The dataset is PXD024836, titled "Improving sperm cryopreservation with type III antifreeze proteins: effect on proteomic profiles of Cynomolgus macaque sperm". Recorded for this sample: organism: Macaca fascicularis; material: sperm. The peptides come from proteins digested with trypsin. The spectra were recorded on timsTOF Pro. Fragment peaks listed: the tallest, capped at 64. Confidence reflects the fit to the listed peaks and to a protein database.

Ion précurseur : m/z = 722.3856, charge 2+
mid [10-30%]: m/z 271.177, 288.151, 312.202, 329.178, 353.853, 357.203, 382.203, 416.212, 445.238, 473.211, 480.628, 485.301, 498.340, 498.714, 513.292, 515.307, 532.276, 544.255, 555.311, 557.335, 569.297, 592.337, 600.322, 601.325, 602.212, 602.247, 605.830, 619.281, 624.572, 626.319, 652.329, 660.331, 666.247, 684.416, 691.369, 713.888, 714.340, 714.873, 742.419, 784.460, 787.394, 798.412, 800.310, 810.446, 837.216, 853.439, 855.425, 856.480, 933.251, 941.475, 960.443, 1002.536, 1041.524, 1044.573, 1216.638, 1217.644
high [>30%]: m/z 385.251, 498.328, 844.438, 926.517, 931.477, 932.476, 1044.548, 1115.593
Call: AGVTALSC(cam)WLPLR
Probability correct: 99%
Alternatives: none
PTMs: carbamidomethylation on C8 | Chemical formula: C65H106N18O17S | Theoretical neutral mass: 1442.7704 Da | Matched intensity: 42% | Precursor neutral mass: 1442.757 Da | Residues whose order the peaks leave open: A1-V3, P11-R13
Annotation: 271.177 (y2-NH3); 329.178 (b4); 382.203 (b5-H2O); 385.251 (y3); 485.301 (a6); 498.340 (y4); 513.292 (b6); 600.322 (y10-NH3++); 684.416 (y5); 713.888 (parent-NH3++); 844.438 (y6); 931.477 (y7); 932.476 (y7 M+1); 1041.524 (b10-H2O); 1044.573 (y8); 1115.593 (y9); 1216.638 (y10)